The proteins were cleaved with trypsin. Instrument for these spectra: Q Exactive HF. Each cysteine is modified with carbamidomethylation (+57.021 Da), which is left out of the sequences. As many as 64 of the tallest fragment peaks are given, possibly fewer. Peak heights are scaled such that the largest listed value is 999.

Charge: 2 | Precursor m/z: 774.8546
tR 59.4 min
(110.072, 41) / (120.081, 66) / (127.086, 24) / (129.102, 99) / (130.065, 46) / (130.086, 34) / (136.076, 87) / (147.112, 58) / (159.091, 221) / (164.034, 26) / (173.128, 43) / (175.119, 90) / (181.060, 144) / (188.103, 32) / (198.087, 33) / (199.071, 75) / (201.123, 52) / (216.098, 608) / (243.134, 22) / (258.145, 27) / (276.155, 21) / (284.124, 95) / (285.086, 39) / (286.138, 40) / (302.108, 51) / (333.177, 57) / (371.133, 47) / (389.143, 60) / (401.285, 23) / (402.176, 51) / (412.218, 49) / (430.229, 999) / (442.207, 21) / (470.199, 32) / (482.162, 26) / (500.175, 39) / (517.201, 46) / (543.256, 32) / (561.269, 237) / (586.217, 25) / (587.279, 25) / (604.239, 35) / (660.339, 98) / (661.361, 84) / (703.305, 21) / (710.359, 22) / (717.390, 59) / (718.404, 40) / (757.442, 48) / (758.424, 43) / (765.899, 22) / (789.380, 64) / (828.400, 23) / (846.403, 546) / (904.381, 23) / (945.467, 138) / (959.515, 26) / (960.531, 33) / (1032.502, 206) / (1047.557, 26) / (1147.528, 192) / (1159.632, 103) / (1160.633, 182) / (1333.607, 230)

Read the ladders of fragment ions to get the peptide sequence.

Precursor m/z = 774.8546, charge = 2+, neutral mass = 1547.695 Da.

y ions read from the C-terminal end; the starting point is water plus a proton (19.018):
y1 147.112: +128.094 = K
y2 276.155: +129.043 = E
y3 333.177: +57.022 = G
y4 430.229: +97.052 = P
y5 561.269: +131.040 = M
y6 660.339: +99.070 = V
y7 789.380: +129.041 = E
y8 846.403: +57.023 = G
y9 945.467: +99.064 = V
y10 1032.502: +87.035 = S
y11 1147.528: +115.026 = D
y12 1333.607: +186.079 = W
From: last y ion; to: whole peptide (MH+); difference: 215.09 = tentatively N + T, or Q + S, order unknown

Take a proton (1.007) as the start and read the b series from the N-terminus:
b2 216.098: +215.091 = tentatively N + T, or Q + S, order unknown
b3 402.176: +186.078 = W
b4 517.201: +115.025 = D
b5 604.239: +87.038 = S
b6 703.305: +99.066 = V

Reading, N- to C-terminus: [215.091]WDSVGEVMPGEK (unresolved stretches are given as masses).

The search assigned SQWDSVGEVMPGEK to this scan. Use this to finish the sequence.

215.091: SQ, 215.091 by calculation
Calculated mass 1547.693 Da; observed 1547.695 Da.

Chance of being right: 99%
What each peak is: y1-H2O (129.10), y1-NH3 (130.09), y1 (147.11), Imm-W (159.09), a2 (188.10), b2-H2O (198.09), b2-NH3 (199.07), b2 (216.10), y2-H2O (258.15), y2 (276.16), internal PGE (284.12), internal VGE (286.14), y3 (333.18), internal WDS-H2O (371.13), internal WDS (389.14), b3 (402.18), y4-H2O (412.22), y4 (430.23), b4-NH3 (500.18), b4 (517.20), y5-H2O (543.26), y5 (561.27), b5 (604.24), y6 (660.34), b6 (703.31), y7 (789.38), y8 (846.40), y9 (945.47), y10 (1032.50), y11 (1147.53), y12 (1333.61)